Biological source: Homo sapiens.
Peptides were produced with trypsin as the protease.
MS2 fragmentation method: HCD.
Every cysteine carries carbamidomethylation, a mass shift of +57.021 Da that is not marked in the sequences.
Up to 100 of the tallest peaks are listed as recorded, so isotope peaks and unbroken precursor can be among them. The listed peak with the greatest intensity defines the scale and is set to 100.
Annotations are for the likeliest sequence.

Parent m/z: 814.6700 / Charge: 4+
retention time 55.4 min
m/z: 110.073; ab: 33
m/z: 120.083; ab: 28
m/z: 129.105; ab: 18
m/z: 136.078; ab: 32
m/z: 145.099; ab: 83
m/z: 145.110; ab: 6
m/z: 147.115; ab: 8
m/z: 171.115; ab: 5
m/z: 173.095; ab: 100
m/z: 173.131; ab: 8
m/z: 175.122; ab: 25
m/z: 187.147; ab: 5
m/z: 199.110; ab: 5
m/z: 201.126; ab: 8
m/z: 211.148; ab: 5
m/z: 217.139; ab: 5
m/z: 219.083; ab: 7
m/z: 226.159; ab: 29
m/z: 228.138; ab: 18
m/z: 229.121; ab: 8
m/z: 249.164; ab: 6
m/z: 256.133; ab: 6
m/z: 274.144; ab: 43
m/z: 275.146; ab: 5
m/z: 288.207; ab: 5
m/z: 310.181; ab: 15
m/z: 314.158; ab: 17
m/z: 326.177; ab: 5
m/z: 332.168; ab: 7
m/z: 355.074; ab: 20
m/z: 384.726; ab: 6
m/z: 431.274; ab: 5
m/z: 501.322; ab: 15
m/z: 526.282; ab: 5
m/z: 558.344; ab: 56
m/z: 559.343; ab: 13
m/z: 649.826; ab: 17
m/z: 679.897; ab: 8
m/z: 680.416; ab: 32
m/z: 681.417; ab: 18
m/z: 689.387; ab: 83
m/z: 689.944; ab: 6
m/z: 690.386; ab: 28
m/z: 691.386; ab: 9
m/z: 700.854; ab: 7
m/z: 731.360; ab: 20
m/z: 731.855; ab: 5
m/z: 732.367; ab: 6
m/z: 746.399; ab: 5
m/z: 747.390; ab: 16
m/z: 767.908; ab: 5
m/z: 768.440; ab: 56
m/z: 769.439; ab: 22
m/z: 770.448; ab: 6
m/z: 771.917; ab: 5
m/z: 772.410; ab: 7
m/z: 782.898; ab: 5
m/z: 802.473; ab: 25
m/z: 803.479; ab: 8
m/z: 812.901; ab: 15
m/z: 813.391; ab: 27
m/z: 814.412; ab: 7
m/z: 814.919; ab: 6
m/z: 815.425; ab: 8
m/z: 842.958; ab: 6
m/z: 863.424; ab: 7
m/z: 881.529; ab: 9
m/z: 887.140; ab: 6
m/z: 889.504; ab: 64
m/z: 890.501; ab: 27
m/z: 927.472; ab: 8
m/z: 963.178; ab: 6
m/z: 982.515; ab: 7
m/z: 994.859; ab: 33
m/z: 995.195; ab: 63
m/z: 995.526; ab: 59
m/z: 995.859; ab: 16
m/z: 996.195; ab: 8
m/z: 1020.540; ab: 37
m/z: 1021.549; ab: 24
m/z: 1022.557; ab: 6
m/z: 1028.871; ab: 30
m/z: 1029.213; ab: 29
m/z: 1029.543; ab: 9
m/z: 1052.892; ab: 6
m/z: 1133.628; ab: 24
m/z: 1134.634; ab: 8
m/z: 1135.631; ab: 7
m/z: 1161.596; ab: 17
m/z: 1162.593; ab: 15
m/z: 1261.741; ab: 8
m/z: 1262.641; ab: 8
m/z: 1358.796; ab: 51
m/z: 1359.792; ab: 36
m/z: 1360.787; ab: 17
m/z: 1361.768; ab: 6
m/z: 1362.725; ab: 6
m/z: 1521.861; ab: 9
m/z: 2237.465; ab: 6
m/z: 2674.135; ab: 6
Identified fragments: y1 +R (175.12), y2 +L (288.21), y4 +NV (501.32), y5 +G (558.34), y6 +M (689.39), y7 +I (802.47), y8 +S (889.50), y9 +M (1020.54), y10 +L (1133.63), y11 +K (1261.74), y12 +P (1358.80), y12++ (679.90), y13 +Y (1521.86), y14++ +Y (842.96), y26+++ (994.86), y26++++ (746.40), b2 +TA (173.10), b3 +T (274.14), b3-H2O (256.13), a2 (145.10), int. TP-CO (171.12), int. SI-CO (173.13), int. TP (199.11), int. SI (201.13), int. PL (211.15), int. MS (219.08), int. PK (226.16), int. LD (229.12), int. LMS-H2O (314.16), int. PLD (326.18), int. LMS (332.17), imm H (110.07), imm F (120.08), imm Y (136.08), b3 isotope (275.15), y5 isotope (559.34), y6 isotope (690.39), y6 2nd isotope (691.39), y7 isotope (803.48), y8 isotope (890.50), y26+++ isotope (995.20), y26+++ 2nd isotope (995.53), y26+++ 3rd isotope (995.86), y9 isotope (1021.55), y9 2nd isotope (1022.56), y10 isotope (1134.63), y10 2nd isotope (1135.63), y12 isotope (1359.79), y12 2nd isotope (1360.79)
Sequence: TATPLDAFRMTSAAHYYPKLMSIMGNVLR
Confidence: very likely, 90%
Other candidates: none found
Mods: none
Chemical formula: C145H231N39O40S3
Theoretical neutral mass: 3254.6403 Da
Precursor error: +3.3 ppm
Bonds covered: 15 of 28
From protein: Glucose-fructose oxidoreductase domain-containing protein 1 (GFOD1, Q9NXC2)
Neutral mass: 3254.651 Da